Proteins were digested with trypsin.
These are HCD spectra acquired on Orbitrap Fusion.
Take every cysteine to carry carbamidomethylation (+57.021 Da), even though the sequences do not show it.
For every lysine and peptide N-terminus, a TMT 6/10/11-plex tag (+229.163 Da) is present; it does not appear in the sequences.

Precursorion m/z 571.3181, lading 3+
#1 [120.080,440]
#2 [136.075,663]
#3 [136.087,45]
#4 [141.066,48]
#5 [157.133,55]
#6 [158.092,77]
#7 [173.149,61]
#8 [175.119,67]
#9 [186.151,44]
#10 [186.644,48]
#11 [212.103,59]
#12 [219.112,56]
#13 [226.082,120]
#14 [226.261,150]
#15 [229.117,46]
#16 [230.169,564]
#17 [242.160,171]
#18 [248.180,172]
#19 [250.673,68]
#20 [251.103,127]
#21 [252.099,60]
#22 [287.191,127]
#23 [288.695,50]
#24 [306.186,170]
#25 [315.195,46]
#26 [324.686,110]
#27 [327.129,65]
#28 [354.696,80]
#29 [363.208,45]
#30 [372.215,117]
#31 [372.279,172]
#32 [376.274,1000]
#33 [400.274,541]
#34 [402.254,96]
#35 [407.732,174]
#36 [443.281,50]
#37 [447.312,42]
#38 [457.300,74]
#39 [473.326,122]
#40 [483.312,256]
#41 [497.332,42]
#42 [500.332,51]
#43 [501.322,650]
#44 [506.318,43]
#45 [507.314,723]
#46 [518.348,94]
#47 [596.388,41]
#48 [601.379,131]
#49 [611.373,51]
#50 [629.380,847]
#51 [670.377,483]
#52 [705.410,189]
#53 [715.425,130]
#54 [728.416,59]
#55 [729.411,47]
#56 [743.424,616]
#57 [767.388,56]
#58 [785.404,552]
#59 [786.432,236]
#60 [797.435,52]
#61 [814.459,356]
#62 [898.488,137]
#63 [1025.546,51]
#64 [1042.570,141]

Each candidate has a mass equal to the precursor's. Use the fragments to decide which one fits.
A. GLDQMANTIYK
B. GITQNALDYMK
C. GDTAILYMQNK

B, i.e. GITQNALDYMK. The b and y ions that match come to 3 for A, 12 for B and 3 for C.

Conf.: 99%
Annotation: 136.075 -> imm. Y; 229.117 -> LD internal; 230.169 -> whole tag; 287.191 -> b1; 372.279 -> a2; 376.274 -> y1; 400.274 -> b2; 473.326 -> a3; 483.312 -> b3-H2O; 501.322 -> b3; 507.314 -> y2; 611.373 -> b4-H2O; 629.380 -> b4; 670.377 -> y3; 715.425 -> a5; 743.424 -> b5; 767.388 -> y4-H2O; 785.404 -> y4; 797.435 -> b6-NH3; 814.459 -> b6; 898.488 -> y5; 1025.546 -> b8-NH3; 1042.570 -> b8